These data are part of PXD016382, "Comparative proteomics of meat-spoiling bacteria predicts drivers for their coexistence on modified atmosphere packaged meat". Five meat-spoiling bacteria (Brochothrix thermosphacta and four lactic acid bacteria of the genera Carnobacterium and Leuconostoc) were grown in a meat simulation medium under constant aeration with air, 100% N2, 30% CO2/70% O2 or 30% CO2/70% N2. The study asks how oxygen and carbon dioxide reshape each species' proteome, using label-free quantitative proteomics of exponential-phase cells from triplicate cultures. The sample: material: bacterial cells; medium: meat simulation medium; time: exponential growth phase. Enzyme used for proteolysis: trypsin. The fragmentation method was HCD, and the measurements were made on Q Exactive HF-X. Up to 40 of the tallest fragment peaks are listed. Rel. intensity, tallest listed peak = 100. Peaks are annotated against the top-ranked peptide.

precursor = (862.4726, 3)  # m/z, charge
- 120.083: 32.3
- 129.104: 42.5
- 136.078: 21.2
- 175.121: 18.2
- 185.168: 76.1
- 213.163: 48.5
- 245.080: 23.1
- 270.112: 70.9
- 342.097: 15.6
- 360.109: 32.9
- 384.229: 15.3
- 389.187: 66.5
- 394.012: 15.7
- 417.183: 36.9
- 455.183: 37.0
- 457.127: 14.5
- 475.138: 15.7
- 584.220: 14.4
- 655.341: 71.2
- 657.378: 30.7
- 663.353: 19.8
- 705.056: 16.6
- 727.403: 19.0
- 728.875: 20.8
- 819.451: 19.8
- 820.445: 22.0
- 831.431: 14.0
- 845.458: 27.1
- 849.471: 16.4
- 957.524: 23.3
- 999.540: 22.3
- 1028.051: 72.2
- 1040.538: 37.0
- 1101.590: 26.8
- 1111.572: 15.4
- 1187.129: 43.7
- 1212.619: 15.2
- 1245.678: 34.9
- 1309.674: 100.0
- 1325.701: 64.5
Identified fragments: 175.121: y1; 657.378: y7; 957.524: y11; 1325.701: y15; 663.353: y15++; 727.403: y16++; 849.471: y18++; 999.540: y22++; 1028.051: y23++; 1101.590: y24++; 1187.129: y26++; 213.163: b2; 384.229: b4; 185.168: a2; 120.083: F immonium
Possible peptides: {"VLGNFGGGSVLMKPAAEGSGVTAGGPVR": "high"}
PTMs: none | Chemical formula: C112H185N33O35S | Intensity explained: 40% | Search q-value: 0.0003 | Observed mass: 2584.396 Da | Stretches of unproven order: V1-L2, G3-N4, G7-V10, L11-M12, P14-E17, G18-V21, T22-V27